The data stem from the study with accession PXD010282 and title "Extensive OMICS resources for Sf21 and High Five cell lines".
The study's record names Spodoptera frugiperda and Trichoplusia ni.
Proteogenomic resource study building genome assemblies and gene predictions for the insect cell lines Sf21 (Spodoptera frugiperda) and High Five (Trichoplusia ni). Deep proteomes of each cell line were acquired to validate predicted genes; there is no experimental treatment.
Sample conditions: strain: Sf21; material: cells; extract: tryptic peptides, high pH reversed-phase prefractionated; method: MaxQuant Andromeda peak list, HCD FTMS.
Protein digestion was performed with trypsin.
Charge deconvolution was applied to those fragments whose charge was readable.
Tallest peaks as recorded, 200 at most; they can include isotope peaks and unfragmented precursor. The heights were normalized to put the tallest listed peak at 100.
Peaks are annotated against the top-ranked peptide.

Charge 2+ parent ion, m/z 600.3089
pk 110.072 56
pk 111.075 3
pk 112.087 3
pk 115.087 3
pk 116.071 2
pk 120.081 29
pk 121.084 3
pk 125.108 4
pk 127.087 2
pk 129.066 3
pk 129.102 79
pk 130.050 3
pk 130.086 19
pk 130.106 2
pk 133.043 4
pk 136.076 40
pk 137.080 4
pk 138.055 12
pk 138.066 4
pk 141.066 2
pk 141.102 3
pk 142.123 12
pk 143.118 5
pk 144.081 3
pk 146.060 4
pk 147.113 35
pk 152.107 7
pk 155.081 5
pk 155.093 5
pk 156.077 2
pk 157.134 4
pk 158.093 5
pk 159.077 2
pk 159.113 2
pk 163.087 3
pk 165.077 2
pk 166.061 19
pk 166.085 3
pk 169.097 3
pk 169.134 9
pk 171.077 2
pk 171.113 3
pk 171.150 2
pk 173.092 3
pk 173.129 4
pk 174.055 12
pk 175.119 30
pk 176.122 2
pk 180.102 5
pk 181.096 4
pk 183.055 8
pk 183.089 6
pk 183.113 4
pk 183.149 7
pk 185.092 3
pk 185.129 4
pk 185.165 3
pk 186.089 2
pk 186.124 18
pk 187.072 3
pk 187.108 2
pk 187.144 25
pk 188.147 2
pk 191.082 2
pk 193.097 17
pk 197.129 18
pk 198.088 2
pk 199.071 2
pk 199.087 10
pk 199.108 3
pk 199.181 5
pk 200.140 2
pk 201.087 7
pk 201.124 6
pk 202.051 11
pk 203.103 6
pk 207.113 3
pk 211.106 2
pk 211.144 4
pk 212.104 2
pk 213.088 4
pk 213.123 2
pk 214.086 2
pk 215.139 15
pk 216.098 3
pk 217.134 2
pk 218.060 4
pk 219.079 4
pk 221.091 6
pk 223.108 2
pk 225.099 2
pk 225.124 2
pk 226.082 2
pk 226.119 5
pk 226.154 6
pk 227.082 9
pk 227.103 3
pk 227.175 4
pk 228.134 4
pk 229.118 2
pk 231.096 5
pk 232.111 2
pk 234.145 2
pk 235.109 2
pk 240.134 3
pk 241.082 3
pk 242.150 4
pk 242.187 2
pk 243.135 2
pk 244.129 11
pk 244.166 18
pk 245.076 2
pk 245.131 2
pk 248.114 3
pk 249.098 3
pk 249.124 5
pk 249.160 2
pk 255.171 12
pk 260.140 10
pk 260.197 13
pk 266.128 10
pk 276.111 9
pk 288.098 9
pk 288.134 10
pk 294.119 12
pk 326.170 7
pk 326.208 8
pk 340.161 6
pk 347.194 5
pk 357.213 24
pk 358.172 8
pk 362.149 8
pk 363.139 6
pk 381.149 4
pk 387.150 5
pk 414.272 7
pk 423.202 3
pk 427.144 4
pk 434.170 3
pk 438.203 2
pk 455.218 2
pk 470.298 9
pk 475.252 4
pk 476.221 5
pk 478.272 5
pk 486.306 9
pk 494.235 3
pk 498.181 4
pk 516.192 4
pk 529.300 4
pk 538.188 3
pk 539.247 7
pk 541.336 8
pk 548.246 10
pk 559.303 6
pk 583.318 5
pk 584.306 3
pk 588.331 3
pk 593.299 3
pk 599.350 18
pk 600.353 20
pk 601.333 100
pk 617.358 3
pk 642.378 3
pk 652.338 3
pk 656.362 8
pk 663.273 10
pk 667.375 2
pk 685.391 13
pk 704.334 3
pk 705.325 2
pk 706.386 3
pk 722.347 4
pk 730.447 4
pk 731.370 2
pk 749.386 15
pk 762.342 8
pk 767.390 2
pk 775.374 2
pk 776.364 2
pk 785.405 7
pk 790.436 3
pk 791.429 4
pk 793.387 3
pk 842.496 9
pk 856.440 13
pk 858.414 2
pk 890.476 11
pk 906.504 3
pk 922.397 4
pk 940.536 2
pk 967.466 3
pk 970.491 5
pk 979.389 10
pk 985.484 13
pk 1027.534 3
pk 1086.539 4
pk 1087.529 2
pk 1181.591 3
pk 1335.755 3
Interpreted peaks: 129.102 [y1-H2O], 110.072 [immonium H], 147.113 [y1], 166.061 [b1], 130.086 [y1-NH3], 260.197 [y2], 294.119 [b2], 266.128 [a2], 842.496 [y8-CH4SO], 276.111 [b2-H2O], 414.272 [y4-CH4SO], 363.139 [b3-H2O], 478.272 [y4], 476.221 [b4-H2O], 381.149 [b3], 722.347 [b6], 138.066 [a1], 529.300 [y5-CH4SO], 642.378 [y6-CH4SO], 793.387 [b7], 706.386 [y6], 494.235 [b4], 593.299 [y5], 906.504 [y8], 111.075 [immonium H isotope], 704.334 [b6-H2O], 775.374 [b7-H2O], 242.187 [y2-H2O], 705.325 [b6-NH3], 130.106 [y1-H2O isotope], 776.364 [b7-NH3]
Best match: (+27.99)-HQSLLDAM(+15.99)IK [90%]
Modifications: formylation on the N-terminus and oxidation on M8 | Theoretical neutral mass: 1198.6016 Da | Matched intensity: 23% | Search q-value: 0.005 | Measured neutral mass: 1198.603 Da